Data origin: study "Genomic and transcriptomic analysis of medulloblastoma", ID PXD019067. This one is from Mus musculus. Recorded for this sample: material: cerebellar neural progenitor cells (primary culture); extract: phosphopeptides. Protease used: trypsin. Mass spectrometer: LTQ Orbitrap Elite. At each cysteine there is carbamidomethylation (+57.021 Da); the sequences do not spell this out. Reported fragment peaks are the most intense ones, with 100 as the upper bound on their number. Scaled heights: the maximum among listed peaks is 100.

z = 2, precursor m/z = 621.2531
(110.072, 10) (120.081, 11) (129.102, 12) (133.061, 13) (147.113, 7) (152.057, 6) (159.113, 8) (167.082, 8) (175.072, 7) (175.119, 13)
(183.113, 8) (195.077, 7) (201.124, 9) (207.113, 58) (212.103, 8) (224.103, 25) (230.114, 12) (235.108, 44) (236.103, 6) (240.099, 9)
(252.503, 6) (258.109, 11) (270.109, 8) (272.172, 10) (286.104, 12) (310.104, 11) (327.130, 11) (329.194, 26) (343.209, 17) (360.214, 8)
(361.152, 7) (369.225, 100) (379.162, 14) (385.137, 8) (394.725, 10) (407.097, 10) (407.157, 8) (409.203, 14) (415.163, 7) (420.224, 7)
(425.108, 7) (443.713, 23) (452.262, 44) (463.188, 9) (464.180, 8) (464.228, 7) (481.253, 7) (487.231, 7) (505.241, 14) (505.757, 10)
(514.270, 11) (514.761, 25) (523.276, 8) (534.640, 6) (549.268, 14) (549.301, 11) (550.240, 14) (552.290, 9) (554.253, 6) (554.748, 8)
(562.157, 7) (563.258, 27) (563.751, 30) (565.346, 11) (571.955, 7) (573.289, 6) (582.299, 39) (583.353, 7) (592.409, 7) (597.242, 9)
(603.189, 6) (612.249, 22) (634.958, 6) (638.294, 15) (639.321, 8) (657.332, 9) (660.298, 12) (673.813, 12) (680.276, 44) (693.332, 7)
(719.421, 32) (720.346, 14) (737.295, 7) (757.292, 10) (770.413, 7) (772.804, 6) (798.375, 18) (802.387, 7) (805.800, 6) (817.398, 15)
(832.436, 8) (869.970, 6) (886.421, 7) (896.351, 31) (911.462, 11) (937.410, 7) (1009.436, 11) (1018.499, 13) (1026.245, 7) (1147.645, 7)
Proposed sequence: QES[Phospho]PGIT[Phospho]PPR
Match probability: 99%
Formula: C46H78N14O22P2; Calculated monoisotopic mass: 1240.4890 Da; Precursor error: +2.1 ppm; Bonds covered: 7 of 9; Protein: Proliferation marker protein Ki-67 (Mki67, E9PVX6); Residues: 521-530; Species: Mus musculus; Observed mass: 1240.492 Da
Peak assignments: 175.119 -> y1, 230.114 -> a2, 240.099 -> b2-H2O, 258.109 -> b2, 272.172 -> y2, 327.130 -> b3-H3PO4, 360.214 -> y7-H3PO4 2+, 369.225 -> y3, 407.097 -> b3-H2O, 409.203 -> y7 2+, 425.108 -> b3, 443.713 -> y8-H3PO4 2+, 452.262 -> y4-H3PO4, 550.240 -> y4, 562.157 -> b5-NH3, 565.346 -> y5-H3PO4, 612.249 -> p-H2O 2+, 719.421 -> y7-H3PO4, 720.346 -> y6, 817.398 -> y7, 886.421 -> y8-H3PO4